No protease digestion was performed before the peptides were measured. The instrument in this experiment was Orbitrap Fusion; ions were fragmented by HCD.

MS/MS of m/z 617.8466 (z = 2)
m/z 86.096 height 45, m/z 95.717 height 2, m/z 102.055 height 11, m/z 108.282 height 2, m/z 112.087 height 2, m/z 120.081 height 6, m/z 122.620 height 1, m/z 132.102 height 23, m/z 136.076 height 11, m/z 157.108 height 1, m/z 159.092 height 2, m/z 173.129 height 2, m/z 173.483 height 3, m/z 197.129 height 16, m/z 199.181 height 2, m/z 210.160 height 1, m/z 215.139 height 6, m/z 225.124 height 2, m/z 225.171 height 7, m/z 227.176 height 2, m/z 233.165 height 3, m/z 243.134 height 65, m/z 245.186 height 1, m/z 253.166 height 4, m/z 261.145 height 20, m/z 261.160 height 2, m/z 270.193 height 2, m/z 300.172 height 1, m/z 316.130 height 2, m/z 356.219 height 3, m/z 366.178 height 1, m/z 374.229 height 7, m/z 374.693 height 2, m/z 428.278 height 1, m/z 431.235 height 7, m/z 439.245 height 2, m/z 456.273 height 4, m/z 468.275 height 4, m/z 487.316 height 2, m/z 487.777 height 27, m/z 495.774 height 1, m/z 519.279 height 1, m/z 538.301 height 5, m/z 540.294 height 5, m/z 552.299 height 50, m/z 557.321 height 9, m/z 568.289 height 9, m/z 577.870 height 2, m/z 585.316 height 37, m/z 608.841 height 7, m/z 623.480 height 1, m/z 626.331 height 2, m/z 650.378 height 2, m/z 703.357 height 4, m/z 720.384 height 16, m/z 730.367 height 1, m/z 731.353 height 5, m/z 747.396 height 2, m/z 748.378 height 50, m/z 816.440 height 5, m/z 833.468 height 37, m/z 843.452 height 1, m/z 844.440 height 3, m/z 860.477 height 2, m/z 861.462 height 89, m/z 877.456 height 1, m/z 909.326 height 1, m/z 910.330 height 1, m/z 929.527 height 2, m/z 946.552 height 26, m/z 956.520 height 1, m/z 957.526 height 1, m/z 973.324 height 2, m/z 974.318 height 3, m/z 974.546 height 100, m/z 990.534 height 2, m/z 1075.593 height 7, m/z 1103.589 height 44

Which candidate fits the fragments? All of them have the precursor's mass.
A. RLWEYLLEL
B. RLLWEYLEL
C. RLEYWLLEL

A (RLWEYLLEL).

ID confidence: 0.99
Peak identities:
86.096: immonium L/I
102.055: immonium E
112.087: immonium R-17
132.102: y_1
136.076: immonium Y
159.092: immonium W
199.181: LL-28 internal
227.176: LL internal
243.134: y_2-18
253.166: b_2-17
261.145: y_2
270.193: b_2
300.172: LW internal
316.130: WE internal
356.219: y_3-18
366.178: b_5-17(2+)
374.229: y_3
374.693: b_5(2+)
428.278: a_3
431.235: b_6(2+)
439.245: b_3-17
456.273: b_3
487.316: y_4
487.777: b_7(2+)
519.279: EYLL internal
552.299: b_8(2+)
557.321: a_4
568.289: b_4-17
585.316: b_4
608.841: precursor-18(2+)
650.378: y_5
720.384: a_5
730.367: b_5-18
731.353: b_5-17
748.378: b_5
833.468: a_6
843.452: b_6-18
844.440: b_6-17
861.462: b_6
946.552: a_7
957.526: b_7-17
974.546: b_7
1075.593: a_8
1103.589: b_8